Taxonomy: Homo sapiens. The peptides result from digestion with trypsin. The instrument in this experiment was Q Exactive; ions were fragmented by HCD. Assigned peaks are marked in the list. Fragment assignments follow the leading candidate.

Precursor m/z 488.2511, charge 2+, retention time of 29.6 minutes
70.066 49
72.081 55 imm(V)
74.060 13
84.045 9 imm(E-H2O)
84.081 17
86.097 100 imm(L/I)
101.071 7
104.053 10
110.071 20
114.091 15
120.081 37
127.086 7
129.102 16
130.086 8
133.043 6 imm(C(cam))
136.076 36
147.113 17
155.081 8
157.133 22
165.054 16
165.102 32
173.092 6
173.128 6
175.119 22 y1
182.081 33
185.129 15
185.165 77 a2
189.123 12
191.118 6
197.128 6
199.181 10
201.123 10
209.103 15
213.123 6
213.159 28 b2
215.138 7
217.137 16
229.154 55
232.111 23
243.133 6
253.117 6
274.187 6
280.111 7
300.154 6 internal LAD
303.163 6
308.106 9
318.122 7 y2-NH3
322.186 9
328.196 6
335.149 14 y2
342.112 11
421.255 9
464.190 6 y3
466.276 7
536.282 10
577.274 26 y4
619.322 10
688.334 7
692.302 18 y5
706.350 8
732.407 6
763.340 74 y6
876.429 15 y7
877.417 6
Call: VLADIEC[+57.0215]R
Assignment confidence: 0.99
Modifications: carbamidomethylation on C7; Molecular formula: C40H70N12O14S; Monoisotopic mass: 974.4855 Da; Matched intensity: 40%; Cleavages seen: 7 of 7; Protein: Mucin-5B (MUC5B, Q9HC84); Taxon: Homo sapiens; Peptide ends: one end was not made by the enzyme